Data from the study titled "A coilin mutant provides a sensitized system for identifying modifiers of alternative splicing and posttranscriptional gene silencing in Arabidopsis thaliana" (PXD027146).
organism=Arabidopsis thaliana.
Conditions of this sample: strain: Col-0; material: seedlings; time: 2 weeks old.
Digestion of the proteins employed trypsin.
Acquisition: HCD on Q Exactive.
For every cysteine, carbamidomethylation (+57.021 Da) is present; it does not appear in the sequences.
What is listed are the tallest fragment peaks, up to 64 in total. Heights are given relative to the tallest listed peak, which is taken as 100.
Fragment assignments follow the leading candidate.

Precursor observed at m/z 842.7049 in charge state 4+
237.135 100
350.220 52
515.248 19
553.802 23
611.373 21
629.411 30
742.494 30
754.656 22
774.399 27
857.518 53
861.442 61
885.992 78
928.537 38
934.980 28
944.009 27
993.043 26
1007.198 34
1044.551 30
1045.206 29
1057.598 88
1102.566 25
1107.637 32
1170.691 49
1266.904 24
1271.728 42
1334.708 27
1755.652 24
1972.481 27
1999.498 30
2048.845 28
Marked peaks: {"629.411": "y6", "742.494": "y7 +L", "857.518": "y8 +D", "1057.598": "y10 +EA", "1170.691": "y11 +L", "1271.728": "y12 +T", "1044.551": "y30^3+", "237.135": "b2 +VH", "350.220": "b3 +I", "553.802": "b10^2+", "1334.708": "b12 +LD", "861.442": "b17^2+", "934.980": "b18^2+ +F", "774.399": "b15-18^2+"}
Interpretation: VHILTDGRDVLDGSSVGFVETLEADLAALRAK, 90%
PTMs: none; Molecular formula: C147H243N41O49; Theoretical neutral mass: 3366.7783 Da; Intensity explained: 57%; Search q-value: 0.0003; From protein: Probable 2,3-bisphosphoglycerate-independent phosphoglycerate mutase 2 (PGM2, Q9M9K1); Organism: Arabidopsis thaliana; Order taken from the database: V1-H2, L4-V10, L11-D12, G13-G17, V19-E20, E23-A24, A27-K32